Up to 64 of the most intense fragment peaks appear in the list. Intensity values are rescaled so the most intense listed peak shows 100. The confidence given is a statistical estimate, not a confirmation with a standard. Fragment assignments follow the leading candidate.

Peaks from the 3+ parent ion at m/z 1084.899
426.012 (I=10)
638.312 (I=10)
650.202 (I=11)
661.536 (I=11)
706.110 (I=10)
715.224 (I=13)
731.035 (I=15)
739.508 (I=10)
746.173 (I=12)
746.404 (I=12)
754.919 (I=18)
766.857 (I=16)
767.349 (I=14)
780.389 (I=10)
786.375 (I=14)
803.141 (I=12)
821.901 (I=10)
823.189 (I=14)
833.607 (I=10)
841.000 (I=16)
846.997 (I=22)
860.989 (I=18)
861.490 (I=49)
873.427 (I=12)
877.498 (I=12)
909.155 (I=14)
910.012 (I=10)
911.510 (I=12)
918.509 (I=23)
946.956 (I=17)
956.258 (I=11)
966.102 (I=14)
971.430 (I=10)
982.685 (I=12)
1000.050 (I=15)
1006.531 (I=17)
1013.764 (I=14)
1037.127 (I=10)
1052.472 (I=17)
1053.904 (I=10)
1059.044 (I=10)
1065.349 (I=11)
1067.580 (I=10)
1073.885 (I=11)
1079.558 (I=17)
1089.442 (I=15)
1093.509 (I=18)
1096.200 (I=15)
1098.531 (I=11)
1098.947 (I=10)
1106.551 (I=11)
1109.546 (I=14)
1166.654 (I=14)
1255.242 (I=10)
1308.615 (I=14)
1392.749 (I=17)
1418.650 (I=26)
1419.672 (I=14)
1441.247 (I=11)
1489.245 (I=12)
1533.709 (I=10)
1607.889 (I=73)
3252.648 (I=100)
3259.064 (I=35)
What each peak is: 1418.650 = y13 | 766.857 = y14 2+ +N | 754.919 = b15 2+ | 1607.889 = b16 +V | 860.989 = b17 2+ +I | 746.404 = b15-NH3 2+
Ranked matches: {"KGGIVAIDNVLWGGQVINPAEDDISSQTIDK": "tentative"}

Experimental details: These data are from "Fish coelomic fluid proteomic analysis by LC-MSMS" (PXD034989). Digestion: trypsin. Acquisition instrument: timsTOF Pro.